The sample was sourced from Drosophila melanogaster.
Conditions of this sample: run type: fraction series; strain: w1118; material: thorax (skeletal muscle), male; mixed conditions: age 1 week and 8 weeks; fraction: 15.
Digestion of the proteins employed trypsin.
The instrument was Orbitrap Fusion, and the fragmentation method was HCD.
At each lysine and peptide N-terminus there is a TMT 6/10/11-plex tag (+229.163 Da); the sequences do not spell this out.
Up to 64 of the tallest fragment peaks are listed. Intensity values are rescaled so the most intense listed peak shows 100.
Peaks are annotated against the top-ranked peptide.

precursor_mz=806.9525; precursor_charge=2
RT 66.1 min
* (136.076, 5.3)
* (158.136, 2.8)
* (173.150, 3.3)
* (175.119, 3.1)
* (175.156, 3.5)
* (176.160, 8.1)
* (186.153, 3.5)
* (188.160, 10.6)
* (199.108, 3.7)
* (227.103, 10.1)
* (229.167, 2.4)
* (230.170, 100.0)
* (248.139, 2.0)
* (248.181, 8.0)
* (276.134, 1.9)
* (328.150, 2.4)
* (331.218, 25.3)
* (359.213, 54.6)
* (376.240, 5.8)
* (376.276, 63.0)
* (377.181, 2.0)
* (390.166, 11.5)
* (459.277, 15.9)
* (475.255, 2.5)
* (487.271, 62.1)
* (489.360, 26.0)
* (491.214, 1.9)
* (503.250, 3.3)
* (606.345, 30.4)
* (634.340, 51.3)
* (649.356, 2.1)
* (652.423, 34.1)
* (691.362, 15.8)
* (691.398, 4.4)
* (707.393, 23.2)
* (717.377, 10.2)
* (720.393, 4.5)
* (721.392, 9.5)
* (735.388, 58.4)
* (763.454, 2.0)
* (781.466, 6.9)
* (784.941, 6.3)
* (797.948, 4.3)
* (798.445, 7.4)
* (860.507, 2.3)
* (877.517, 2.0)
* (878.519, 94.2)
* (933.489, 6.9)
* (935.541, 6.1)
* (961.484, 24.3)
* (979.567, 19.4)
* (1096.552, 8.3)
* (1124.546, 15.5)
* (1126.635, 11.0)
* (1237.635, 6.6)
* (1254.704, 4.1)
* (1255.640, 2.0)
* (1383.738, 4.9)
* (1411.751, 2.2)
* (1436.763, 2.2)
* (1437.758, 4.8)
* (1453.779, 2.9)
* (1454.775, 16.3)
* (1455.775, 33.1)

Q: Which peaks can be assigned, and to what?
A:
mz,ion
376.28,y1 +K
489.36,y2 +L
652.42,y3 +Y
781.47,y4 +E
878.52,y5 +P
979.57,y6 +T
1126.64,y7 +F
1254.70,y8 +Q
359.21,b1 +E
487.27,b2 +Q
634.34,b3 +F
735.39,b4 +T
961.48,b6 +PE
1124.55,b7 +Y
1237.64,b8 +L
763.45,y4-18
860.51,y5-18
717.38,b4-18
331.22,a1
459.28,a2
606.35,a3
707.39,a4
933.49,a6
1096.55,a7
797.95,prec-18^2
798.45,prec-17^2
199.11,int. TP
227.10,int. PE
248.14,int. QF-28
276.13,int. QF
328.15,int. TPE
377.18,int. QFT
390.17,int. PEY
491.21,int. TPEY
503.25,int. PEYL
136.08,Imm-Y
230.17,tag ion

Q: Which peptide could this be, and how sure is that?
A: EQFTPEYLK, 0.99